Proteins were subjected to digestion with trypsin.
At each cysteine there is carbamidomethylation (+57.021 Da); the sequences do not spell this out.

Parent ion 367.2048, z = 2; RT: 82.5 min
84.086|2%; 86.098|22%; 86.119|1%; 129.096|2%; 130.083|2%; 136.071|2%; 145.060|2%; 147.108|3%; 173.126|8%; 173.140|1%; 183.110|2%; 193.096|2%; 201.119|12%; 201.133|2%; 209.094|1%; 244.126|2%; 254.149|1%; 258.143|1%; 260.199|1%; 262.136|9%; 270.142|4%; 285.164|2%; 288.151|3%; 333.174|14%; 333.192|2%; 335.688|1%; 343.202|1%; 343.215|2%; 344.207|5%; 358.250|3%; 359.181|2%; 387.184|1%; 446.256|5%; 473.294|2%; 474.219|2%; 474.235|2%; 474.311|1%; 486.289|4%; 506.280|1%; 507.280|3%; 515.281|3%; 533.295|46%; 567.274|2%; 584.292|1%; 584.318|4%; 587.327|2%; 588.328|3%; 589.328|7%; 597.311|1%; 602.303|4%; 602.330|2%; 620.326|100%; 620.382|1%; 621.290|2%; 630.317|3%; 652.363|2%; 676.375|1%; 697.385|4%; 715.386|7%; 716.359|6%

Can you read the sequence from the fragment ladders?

The precursor has m/z 367.2048 and charge 2+, which gives a neutral mass of 732.395 Da.

Series: y; read from: C-terminus; start: water plus a proton (19.018):
y2 262.136: +243.118 = a gap that could be D + K, or G + W, or R + S
y3 333.174: +71.038 = A
y4 446.256: +113.082 = L/I
y5 533.295: +87.039 = S
y6 620.326: +87.031 = S
Taking the last y ion from MH+ leaves 113.08 = L/I

Beginning at a proton (1.007), read the b ions from the N-terminus:
b2 201.119: +200.112 = a gap that could be L/I + S, or T + V
b3 288.151: +87.032 = S

Together the steps give LSSLA{243.118}, with each open stretch written as its mass. L is written for L/I.

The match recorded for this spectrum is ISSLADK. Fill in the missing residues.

DK accounts for the 243.118 gap (calc. 243.122).
The whole peptide comes to 732.402 Da, against 732.395 measured.

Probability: 98%
Peak identities: immonium L/I 86.098, y1-NH3 130.083, a2 173.126, b2-H2O 183.110, b2 201.119, y2-H2O 244.126, y5-H2O 2+ 258.143, y2 262.136, b3-H2O 270.142, b3 288.151, y3 333.174, internal SLAD 387.184, y4 446.256, y5-H2O 515.281, y5 533.295, y6-H2O 602.303, y6 620.326